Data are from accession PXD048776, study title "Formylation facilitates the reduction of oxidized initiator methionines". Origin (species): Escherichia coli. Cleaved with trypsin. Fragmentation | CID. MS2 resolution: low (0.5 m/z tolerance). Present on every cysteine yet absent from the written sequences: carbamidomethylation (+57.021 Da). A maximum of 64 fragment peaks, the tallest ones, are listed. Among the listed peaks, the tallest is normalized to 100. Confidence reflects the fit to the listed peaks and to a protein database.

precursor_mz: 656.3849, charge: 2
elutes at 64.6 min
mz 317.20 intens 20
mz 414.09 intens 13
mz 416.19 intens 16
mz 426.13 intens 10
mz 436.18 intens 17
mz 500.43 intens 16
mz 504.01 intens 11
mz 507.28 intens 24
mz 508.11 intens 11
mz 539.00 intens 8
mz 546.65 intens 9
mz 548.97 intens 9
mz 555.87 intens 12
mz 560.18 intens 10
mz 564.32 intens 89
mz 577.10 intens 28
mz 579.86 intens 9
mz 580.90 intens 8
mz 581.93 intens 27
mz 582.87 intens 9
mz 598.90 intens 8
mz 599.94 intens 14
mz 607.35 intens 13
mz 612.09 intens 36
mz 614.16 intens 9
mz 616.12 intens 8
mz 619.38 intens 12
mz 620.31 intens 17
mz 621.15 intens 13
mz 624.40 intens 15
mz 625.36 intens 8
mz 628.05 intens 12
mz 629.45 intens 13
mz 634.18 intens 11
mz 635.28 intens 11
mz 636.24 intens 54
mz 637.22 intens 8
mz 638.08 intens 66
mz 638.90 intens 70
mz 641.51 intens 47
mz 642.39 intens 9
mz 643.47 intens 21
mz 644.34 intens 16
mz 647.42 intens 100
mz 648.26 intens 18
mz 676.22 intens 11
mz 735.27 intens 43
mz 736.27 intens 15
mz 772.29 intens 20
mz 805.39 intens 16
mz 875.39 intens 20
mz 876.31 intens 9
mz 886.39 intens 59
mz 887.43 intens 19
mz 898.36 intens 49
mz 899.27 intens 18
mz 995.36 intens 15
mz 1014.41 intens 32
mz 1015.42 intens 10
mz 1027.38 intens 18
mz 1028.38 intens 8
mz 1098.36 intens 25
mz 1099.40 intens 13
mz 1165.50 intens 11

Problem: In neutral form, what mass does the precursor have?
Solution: 1310.755 Da, which is the difference m/z − 1.00728 multiplied by 2.

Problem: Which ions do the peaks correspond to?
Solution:
y3 +GIK: 317.20
y4 +V: 416.19
y6 +NI: 643.47
y7 +E: 772.29
y8 +N: 886.39
y9 +Q: 1014.41
y10++ +L: 564.32
y11++ +A: 599.94
b4: 426.13
b9: 995.36
b11 +GI: 1165.50
prec-H2O++: 647.42
y8 M+1: 887.43
y9 M+1: 1015.42

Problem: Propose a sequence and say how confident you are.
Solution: LALQNENIVGIK (99%)

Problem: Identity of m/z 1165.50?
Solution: m/z 1165.50 is due to b11, that is, the first 11 residues (LALQNENIVGI), charge 1+.

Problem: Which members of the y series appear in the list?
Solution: y3, y4, y6, y7, y8, y9, y10 and y11.

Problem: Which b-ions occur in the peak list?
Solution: b4, b9 and b11.